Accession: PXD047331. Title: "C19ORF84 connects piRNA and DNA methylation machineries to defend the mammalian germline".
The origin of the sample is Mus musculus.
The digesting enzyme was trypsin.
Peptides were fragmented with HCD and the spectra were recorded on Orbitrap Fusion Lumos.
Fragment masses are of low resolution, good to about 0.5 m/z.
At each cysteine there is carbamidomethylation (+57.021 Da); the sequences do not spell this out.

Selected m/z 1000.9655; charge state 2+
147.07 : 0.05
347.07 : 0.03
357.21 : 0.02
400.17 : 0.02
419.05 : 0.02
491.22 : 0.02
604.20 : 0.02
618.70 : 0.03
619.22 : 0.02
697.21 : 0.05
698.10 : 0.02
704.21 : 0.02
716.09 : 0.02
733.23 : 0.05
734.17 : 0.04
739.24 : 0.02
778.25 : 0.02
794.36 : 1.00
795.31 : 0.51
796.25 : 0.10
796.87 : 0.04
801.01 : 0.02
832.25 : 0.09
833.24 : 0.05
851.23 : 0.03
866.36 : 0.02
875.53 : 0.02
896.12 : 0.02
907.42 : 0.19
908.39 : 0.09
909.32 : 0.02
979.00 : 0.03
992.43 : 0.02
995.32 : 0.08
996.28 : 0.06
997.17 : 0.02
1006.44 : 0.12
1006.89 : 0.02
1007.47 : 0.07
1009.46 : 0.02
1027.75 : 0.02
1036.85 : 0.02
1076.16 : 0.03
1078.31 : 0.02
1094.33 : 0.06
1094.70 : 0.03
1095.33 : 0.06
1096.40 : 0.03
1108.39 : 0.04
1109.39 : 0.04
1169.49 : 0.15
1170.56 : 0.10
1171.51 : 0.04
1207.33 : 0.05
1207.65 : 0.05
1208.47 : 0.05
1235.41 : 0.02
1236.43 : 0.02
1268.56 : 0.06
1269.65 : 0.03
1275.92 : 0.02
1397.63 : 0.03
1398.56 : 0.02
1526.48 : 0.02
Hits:
#1 GCEEQEVYVIPPPARPC - 99%
Modified residues: only the fixed ones
Chemical formula: C86H133N23O28S2
Theoretical neutral mass: 1999.9132 Da
Mass error: +1.6 ppm
Intensity explained: 70%
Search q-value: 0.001
Protein's organism: Mus musculus
Peptide ends: one end was not made by the enzyme
Order taken from the database: G1-E3, E4-Q5, P12-C17
Peak assignments:
697.21  y6
794.36  y7
907.42  y8
1006.44  y9
1169.49  y10
1268.56  y11
1397.63  y12
347.07  b3
604.20  b5
733.23  b6
832.25  b7
995.32  b8
1094.33  b9
1207.33  b10
716.09  b6-NH3
698.10  y6 13C
795.31  y7 13C
833.24  b7 13C
908.39  y8 13C
996.28  b8 13C
1170.56  y10 13C
1269.65  y11 13C
1398.56  y12 13C